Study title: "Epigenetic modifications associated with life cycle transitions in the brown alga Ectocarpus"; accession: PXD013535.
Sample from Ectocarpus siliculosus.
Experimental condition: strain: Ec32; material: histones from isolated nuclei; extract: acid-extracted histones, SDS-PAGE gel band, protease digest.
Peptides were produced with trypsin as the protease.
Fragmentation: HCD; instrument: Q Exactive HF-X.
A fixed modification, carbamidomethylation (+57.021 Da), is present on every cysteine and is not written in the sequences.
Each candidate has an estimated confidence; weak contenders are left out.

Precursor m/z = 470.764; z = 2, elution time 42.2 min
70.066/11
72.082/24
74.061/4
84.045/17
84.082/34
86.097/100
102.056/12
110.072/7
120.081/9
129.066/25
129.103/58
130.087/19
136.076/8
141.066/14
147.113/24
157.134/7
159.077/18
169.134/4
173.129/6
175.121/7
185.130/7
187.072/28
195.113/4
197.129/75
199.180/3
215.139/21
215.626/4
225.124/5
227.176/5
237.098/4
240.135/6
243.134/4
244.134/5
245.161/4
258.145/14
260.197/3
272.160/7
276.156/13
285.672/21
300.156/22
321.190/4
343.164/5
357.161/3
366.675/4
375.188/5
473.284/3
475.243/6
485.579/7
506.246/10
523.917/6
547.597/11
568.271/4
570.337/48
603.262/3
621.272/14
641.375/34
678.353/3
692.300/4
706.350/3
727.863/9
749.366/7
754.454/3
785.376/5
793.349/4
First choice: DAIAPLQGR - firm, 99%
Bond coverage: 5 of 8
Protein's organism: Ectocarpus siliculosus
Order not fixed by the main ion series: D1-A2, L6-G8
Labelled peaks:
Imm-P 70.066
Imm-Q-NH3 84.045
Imm-L/I 86.097
a2 159.077
y1 175.121
b2 187.072
a3 272.160
y5++ 285.672
b3 300.156
y6++ 321.190
y4 473.284
y5 570.337
y6 641.375
y7 754.454